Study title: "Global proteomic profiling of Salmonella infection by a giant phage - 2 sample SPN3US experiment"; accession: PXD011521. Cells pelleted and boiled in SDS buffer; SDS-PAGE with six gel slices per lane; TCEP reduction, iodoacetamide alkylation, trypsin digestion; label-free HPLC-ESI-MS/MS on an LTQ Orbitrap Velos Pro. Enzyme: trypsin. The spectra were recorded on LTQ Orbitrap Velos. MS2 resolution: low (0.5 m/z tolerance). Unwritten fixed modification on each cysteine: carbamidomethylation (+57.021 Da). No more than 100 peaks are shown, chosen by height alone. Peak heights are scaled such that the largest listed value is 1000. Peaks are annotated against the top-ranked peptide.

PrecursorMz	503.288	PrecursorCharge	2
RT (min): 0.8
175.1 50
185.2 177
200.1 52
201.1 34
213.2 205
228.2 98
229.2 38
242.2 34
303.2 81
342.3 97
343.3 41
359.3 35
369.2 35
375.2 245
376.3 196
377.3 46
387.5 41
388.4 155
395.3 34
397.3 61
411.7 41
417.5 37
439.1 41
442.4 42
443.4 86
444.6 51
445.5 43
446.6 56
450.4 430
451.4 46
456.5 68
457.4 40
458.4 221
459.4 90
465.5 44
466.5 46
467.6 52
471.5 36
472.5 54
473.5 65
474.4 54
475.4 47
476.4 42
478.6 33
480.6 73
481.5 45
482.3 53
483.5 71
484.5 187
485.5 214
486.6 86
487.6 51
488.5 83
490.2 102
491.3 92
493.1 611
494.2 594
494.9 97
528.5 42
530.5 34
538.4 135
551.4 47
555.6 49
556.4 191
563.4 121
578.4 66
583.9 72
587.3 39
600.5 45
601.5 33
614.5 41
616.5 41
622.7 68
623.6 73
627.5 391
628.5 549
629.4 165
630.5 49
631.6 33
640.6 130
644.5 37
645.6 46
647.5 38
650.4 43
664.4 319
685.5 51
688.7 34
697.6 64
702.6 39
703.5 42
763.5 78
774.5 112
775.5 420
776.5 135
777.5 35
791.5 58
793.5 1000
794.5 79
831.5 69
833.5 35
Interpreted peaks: 175.1 = y1 +R | 303.2 = y2 +Q | 450.4 = y3 +F | 563.4 = y4 +L | 664.4 = y5 +T | 793.5 = y6 +E | 213.2 = b2 +LV | 342.3 = b3 +E | 443.4 = b4 +T | 556.4 = b5 +L | 703.5 = b6 +F | 831.5 = b7 +Q | 388.4 = y6-H2O++ | 538.4 = b5-H2O | 685.5 = b6-H2O | 185.2 = a2 | 451.4 = y3 13C | 794.5 = y6 13C
Ranked matches:
1. LVETLFQR, probability 99%
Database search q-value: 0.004
Precursor neutral mass: 1004.561 Da